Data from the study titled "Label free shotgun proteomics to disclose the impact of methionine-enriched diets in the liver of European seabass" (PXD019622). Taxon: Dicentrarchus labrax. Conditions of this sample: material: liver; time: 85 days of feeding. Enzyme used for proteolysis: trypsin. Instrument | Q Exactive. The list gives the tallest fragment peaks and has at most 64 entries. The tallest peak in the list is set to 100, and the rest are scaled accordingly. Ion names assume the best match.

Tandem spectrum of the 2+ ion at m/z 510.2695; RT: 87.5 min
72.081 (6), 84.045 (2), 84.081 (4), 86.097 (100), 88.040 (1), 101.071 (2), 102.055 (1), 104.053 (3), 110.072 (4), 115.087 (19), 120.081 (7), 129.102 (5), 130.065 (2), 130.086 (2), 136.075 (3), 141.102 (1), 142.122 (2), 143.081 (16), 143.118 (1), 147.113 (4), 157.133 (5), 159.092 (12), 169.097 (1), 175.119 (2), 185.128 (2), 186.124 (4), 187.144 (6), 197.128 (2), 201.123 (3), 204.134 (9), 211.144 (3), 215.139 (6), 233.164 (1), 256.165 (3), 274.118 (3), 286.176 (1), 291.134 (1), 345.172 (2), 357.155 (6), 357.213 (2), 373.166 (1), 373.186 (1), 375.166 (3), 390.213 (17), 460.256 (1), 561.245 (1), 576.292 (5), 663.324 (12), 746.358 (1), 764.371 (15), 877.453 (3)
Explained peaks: 84.081 (immonium K-17); 86.097 (immonium L/I); 115.087 (a2); 129.102 (y1-18); 130.086 (y1-17); 143.081 (b2); 147.113 (y1); 157.133 (int. AI-28); 159.092 (immonium W); 185.128 (int. AI); 186.124 (y2-18); 187.144 (int. IT-28); 197.128 (int. IT-18); 204.134 (y2); 215.139 (int. IT); 256.165 (b3); 274.118 (int. SW); 286.176 (int. AIT); 345.172 (int. WW-28); 357.155 (int. TSW-18); 357.213 (b4); 373.166 (int. WW); 373.186 (y3-17); 375.166 (int. TSW); 390.213 (y3); 561.245 (int. TSWW); 576.292 (y4); 663.324 (y5); 746.358 (y6-18); 764.371 (y6); 877.453 (y7)
Likeliest peptide: AAITSWWGK - 99%
Modifications: none; Molecular formula: C49H70N12O12; Matched intensity: 85%; From protein: Ba1 globin, like (hbba1, A0A8C4DPK7); Precursor neutral mass: 1018.524 Da; Order not shown by the fragments: none